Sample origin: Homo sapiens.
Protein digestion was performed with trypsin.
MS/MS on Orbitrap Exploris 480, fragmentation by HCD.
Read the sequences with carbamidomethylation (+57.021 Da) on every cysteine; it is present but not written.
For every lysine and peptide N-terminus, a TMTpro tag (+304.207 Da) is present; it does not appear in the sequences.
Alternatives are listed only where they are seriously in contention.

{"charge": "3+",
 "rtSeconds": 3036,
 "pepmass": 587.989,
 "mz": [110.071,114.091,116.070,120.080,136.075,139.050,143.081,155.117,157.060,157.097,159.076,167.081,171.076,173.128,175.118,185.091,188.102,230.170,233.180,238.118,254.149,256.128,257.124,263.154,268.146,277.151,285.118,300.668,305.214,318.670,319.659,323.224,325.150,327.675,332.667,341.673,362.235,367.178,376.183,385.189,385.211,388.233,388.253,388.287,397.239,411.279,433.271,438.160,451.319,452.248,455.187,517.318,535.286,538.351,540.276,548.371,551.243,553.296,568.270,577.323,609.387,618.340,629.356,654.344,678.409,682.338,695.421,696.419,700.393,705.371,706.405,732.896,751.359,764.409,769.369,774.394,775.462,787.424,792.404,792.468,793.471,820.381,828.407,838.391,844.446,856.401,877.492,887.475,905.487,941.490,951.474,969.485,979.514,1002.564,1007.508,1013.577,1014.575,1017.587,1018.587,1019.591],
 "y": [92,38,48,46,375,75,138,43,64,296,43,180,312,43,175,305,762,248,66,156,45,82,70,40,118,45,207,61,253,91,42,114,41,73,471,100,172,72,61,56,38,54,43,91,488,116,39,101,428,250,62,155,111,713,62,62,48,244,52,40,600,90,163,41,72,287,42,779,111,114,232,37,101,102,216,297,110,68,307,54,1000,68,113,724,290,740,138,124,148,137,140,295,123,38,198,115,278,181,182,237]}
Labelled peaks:
451.319  y1
538.351  y2
609.387  y3
696.419  y4
793.471  y5
397.239  y5^2
452.248  b1
553.296  b2
682.338  b3
769.369  b4
856.401  b5
969.485  b6
678.409  y4-H2O
775.462  y5-H2O
388.233  y5-H2O^2
535.286  b2-H2O
618.340  b3-CH4SO
705.371  b4-CH4SO
751.359  b4-H2O
792.404  b5-CH4SO
838.391  b5-H2O
905.487  b6-CH4SO
951.474  b6-H2O
654.344  a3
828.407  a5
941.490  a6
157.097  internal-PS-CO
159.076  internal-SA
167.081  internal-PS-H2O
185.091  internal-PS
238.118  internal-PSA-H2O
256.128  internal-PSA
305.214  intact tag
First choice: M[Oxidation]TESSLPSASK - firm, 99%
Intensity explained: 53%; Cleavages seen: 10 of 10; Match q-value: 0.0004; Protein: Myosin-11 (MYH11, P35749); Protein positions: 634-644; Taxon: Homo sapiens; Observed mass: 1760.945 Da; Order not fixed by the main ion series: none